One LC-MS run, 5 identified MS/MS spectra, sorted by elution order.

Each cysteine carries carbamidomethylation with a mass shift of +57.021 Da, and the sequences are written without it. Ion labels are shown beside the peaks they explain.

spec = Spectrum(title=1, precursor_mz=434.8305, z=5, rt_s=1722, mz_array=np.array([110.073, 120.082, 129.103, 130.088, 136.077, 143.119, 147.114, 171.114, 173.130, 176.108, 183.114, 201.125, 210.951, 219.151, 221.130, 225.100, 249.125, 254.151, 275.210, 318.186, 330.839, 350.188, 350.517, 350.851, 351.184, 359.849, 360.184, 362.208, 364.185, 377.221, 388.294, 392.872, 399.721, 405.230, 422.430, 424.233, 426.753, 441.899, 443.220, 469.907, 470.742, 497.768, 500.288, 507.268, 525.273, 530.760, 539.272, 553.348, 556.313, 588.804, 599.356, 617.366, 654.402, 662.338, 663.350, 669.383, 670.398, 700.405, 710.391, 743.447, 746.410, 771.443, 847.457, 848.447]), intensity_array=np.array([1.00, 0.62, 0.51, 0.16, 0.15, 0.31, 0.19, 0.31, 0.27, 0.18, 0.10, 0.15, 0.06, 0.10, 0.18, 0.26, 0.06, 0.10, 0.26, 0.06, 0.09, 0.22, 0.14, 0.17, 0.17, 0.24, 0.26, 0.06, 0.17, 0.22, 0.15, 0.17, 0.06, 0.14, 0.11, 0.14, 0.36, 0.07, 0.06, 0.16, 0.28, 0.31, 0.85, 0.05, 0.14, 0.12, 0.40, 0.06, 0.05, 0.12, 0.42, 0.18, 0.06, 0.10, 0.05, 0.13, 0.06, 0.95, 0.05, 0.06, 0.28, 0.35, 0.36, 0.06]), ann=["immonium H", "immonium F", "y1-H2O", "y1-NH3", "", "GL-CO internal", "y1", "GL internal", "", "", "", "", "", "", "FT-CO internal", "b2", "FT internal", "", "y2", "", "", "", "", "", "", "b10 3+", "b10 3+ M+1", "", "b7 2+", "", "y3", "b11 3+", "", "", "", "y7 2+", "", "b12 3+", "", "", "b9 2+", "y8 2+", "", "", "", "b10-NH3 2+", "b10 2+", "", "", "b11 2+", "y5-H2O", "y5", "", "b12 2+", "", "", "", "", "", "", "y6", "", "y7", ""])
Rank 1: SHKGM(ox)GLVNHVFTEDNLKK (confidence 99%)
Monoisotopic mass: 2169.1001 Da | Species: Homo sapiens | Observed mass: 2169.116 Da

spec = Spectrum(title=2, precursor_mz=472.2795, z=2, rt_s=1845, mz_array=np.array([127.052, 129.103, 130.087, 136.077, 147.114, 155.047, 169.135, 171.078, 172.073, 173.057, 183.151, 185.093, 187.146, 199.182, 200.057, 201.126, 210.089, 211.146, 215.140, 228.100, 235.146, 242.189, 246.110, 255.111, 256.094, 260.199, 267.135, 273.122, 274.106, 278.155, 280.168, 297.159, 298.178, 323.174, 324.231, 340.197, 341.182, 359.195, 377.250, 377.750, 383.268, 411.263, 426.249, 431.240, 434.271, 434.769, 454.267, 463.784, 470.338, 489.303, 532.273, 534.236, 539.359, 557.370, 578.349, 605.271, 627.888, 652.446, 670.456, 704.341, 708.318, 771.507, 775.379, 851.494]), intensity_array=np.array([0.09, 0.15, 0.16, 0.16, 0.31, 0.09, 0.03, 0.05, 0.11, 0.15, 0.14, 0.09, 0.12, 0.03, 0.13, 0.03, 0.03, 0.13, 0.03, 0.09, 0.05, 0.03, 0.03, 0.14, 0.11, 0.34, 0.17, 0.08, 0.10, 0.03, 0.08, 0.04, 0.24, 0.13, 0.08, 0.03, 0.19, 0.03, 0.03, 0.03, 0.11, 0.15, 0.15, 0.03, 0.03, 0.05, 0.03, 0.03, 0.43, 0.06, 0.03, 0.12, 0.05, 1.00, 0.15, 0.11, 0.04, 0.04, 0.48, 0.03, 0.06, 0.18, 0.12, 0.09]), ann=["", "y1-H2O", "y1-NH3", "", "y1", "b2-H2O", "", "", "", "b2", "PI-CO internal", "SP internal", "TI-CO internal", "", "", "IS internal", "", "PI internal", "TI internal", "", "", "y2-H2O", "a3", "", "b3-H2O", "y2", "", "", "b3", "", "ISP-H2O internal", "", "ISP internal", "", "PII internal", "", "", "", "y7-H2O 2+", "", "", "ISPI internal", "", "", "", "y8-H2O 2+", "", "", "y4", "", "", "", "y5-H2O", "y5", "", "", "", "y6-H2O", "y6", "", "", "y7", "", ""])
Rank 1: GN(deam)TISPIIK (confidence 95%)
Monoisotopic mass: 942.5386 Da | Species: Homo sapiens | Observed mass: 942.544 Da

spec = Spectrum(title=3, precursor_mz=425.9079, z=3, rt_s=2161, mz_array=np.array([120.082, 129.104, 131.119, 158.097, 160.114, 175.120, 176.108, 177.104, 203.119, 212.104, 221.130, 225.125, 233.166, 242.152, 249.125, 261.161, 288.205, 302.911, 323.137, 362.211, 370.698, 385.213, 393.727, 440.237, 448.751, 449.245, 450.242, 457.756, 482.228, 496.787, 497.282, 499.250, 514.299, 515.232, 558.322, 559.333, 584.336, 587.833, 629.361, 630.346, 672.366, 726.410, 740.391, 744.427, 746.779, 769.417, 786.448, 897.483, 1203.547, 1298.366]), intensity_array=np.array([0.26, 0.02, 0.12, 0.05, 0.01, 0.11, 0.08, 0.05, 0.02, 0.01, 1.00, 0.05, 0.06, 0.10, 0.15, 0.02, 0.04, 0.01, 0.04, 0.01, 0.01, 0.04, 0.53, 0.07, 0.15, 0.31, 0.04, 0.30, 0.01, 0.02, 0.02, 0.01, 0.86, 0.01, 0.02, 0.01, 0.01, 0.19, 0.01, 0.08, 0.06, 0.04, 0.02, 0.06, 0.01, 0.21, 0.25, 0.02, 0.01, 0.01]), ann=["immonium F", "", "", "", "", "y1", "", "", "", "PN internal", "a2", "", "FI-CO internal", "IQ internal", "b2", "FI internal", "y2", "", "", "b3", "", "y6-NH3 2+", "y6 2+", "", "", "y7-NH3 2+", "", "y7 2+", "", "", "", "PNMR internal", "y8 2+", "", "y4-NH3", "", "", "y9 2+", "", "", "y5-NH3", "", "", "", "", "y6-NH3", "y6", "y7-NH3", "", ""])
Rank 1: TFIQPNMRLR (confidence 99%)
Monoisotopic mass: 1274.6918 Da | Species: Homo sapiens | Observed mass: 1274.702 Da

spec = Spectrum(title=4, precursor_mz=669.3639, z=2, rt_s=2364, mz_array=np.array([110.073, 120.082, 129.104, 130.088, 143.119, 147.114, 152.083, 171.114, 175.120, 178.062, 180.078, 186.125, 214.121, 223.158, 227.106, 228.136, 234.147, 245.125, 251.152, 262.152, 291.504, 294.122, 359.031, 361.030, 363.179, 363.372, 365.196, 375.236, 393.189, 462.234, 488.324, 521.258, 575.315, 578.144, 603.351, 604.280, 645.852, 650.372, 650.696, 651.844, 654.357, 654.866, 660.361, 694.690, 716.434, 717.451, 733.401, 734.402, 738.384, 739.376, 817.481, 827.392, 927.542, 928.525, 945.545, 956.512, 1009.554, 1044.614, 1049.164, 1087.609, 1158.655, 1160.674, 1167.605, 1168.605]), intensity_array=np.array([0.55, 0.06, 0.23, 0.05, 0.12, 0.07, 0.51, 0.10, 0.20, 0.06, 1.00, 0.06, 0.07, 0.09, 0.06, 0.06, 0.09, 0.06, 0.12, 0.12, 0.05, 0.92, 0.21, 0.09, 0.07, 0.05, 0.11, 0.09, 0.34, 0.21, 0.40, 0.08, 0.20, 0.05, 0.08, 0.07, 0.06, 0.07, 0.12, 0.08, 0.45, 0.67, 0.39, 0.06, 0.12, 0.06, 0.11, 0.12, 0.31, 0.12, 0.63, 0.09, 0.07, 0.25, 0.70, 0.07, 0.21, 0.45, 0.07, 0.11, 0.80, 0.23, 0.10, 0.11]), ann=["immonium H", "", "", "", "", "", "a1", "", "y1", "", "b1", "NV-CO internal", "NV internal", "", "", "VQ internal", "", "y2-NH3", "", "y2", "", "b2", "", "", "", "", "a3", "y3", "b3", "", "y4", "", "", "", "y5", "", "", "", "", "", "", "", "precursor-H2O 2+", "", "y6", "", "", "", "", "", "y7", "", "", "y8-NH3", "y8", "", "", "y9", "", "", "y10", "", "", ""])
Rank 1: (ac)-HNVQTLDIISR (confidence 90%)
Monoisotopic mass: 1336.7099 Da | Species: Homo sapiens | Observed mass: 1336.713 Da

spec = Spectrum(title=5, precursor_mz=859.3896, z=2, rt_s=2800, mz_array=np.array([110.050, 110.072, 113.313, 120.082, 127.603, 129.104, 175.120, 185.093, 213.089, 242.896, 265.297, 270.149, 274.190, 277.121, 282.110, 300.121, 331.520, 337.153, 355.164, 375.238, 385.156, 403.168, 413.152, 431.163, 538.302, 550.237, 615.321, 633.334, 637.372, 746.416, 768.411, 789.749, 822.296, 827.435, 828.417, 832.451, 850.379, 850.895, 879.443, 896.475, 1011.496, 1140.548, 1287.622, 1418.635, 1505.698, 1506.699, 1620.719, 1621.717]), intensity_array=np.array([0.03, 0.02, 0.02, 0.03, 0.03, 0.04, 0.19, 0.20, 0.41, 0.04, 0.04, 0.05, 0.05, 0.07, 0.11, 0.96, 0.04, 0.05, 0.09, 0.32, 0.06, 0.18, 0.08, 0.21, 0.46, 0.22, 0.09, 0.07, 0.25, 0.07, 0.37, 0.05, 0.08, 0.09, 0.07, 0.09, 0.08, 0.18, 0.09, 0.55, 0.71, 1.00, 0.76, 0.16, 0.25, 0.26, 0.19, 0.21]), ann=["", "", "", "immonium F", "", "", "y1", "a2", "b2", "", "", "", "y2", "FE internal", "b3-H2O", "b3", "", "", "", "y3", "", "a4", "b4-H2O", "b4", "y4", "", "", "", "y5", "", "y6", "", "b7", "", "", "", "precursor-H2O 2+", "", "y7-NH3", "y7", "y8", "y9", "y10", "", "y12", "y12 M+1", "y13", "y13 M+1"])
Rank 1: PDSMFEDQMVYTVR (confidence 99%)
Monoisotopic mass: 1716.7487 Da | Species: Homo sapiens | Observed mass: 1716.765 Da

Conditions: Sample: Homo sapiens. Cleavage enzyme: trypsin. These are HCD spectra.